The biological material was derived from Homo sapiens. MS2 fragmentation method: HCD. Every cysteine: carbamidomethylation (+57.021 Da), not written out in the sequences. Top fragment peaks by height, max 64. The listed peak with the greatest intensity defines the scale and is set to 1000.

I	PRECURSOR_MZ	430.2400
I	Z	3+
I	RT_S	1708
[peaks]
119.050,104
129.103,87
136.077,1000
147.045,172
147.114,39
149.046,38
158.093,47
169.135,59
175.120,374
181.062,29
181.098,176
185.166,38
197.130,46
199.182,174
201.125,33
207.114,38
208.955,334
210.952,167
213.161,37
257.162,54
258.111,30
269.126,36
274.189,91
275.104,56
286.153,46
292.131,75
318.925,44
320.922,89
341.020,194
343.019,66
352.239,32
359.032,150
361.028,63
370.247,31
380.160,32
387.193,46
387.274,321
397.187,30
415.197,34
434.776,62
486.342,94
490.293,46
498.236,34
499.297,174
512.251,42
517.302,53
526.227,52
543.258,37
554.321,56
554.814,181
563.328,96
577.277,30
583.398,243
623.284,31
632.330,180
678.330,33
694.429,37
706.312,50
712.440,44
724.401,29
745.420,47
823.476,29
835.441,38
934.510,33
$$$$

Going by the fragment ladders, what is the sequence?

With a charge of 3+, the precursor at m/z 430.2400 amounts to 1287.698 Da as a neutral molecule.

For the y series, read from the C-terminus and start from water plus a proton (19.018):
y1 175.120: +156.102 = R
y2 274.189: +99.069 = V
y3 387.274: +113.085 = L/I
y4 486.342: +99.068 = V
y5 583.398: +97.056 = P
y6 712.440: +129.042 = E
Whole peptide (MH+) minus the last y ion: 576.27 = an unread stretch

For the b series, read from the N-terminus and start from a proton (1.007):
b2 292.131: +291.124 = a gap (could be Q + Y, in either order)
b4 577.277: +285.146 = a gap (could be E + R, or V + W, in either order)

Sequence with mass gaps: [291.124][285.146]EPVLVR. Read L as L or I.

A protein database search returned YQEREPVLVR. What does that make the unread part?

YQ accounts for the 291.124 gap (calc. 291.122).
ER accounts for the 285.146 gap (calc. 285.144).
The whole peptide comes to 1287.694 Da, against 1287.698 measured.

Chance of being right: 99%
Matched peaks:
| m/z | ion |
|---|---|
| 175.120 | y1+ |
| 274.189 | y2+ |
| 387.274 | y3+ |
| 486.342 | y4+ |
| 583.398 | y5+ |
| 712.440 | y6+ |
| 434.776 | y7++ |
| 499.297 | y8++ |
| 563.328 | y9++ |
| 292.131 | b2+ |
| 577.277 | b4+ |
| 158.093 | y1-NH3+ |
| 257.162 | y2-NH3+ |
| 370.247 | y3-NH3+ |
| 694.429 | y6-H2O+ |
| 490.293 | y8-H2O++ |
| 554.321 | y9-H2O++ |
| 554.814 | y9-NH3++ |
| 275.104 | b2-NH3+ |
| 169.135 | int. PV-CO |
| 185.166 | int. VL-CO |
| 197.130 | int. PV |
| 213.161 | int. VL |
| 258.111 | int. QE |
| 286.153 | int. ER |
| 397.187 | int. ERE-H2O |
| 415.197 | int. ERE |
| 512.251 | int. EREP |
| 543.258 | int. QERE |
| 136.077 | immonium Y |